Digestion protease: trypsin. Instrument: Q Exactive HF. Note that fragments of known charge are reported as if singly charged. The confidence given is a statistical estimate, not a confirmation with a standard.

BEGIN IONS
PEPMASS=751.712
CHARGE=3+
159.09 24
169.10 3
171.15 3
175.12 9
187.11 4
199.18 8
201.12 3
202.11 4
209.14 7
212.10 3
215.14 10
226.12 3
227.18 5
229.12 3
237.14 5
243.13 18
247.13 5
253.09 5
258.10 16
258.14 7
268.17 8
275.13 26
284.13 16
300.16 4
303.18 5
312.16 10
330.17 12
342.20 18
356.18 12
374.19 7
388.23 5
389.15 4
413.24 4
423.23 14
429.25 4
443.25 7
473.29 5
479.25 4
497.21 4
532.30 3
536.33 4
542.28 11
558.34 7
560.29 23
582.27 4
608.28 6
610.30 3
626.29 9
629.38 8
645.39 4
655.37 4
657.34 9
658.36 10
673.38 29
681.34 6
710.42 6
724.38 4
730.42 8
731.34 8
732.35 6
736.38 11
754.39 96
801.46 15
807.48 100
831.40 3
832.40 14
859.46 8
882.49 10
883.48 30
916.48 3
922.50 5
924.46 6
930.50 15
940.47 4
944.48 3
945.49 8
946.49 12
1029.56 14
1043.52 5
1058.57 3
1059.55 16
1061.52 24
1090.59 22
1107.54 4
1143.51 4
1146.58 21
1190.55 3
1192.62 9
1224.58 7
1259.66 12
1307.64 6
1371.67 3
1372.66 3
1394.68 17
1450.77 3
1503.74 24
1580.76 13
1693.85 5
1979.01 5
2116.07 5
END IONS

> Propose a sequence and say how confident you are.
HHVSVLWSDYFKPPHFEK
Chance of being right: 99%
Alternatives: none found

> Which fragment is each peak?
imm. W at 159.09, internal-VS-H2O at 169.10, internal-VS at 187.11, internal-HV-CO at 209.14, internal-HV at 237.14, a2 at 247.13, y2-H2O at 258.14, b2 at 275.13, b3-H2O at 356.18, b3 at 374.19, internal-WSD at 389.15, a5 at 532.30, b5-H2O at 542.28, b5 at 560.29, internal-PPHFE at 608.28, a6 at 645.39, b6-H2O at 655.37, y5 at 657.34, b6 at 673.38, y6-H2O at 736.38, y6 at 754.39, b7 at 859.46, y7 at 882.49, y15++ at 940.47, b8 at 946.49, y8 at 1029.56, b9 at 1061.52, y9 at 1192.62, b10 at 1224.58, y10 at 1307.64, y11 at 1394.68, y12 at 1580.76, b14 at 1693.85, y16 at 1979.01, y17 at 2116.07

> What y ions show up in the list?
y5, y6, y7, y8, y9, y10, y11, y12, y15, y16 and y17.

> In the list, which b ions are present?
b2, b3, b5, b6, b7, b8, b9, b10 and b14.

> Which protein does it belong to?
Superoxide dismutase, Ni (sodN, A0ABY3YYF7), residues 67 to 84.

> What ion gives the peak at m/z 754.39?
You are looking at y6 at m/z 754.39, which corresponds to the last 6 residues (PPHFEK), charge 1+.